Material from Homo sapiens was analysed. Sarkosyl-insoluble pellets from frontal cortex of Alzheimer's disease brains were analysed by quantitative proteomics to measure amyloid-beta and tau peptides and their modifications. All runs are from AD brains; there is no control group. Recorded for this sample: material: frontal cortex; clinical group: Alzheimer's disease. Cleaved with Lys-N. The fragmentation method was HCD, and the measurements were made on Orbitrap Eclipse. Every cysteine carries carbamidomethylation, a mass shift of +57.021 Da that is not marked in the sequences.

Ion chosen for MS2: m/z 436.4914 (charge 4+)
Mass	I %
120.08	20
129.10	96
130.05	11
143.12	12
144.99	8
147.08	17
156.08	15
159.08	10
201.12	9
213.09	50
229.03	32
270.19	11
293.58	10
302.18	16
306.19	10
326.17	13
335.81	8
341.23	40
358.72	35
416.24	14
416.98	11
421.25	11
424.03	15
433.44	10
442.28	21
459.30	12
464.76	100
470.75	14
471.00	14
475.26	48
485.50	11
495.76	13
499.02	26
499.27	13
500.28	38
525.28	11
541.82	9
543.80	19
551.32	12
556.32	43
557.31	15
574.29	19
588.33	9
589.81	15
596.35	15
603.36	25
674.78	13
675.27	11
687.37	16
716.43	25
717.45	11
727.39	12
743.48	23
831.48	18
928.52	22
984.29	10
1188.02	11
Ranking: {"RLATNTSAPDLKNVRS": 0.99}
Mods: none; Monoisotopic mass: 1741.9435 Da; Error: -4.0 ppm; From protein: Microtubule-associated protein 4 (MAP4, P27816); Location: 922-937; Order not shown by the fragments: R1-L2, N13-S16
Peak identities: internal-SA = 159.08, internal-PD = 213.09, b_2 = 270.19, y_5++ = 302.18, internal-PDL = 326.17, b_3 = 341.23, y_6++ = 358.72, y_7++ = 416.24, b_4 = 442.28, y_8++ = 464.76, y_4 = 475.26, y_9++ = 500.28, y_10++ = 543.80, b_5 = 556.32, y_5 = 603.36, y_6 = 716.43, y_8 = 928.52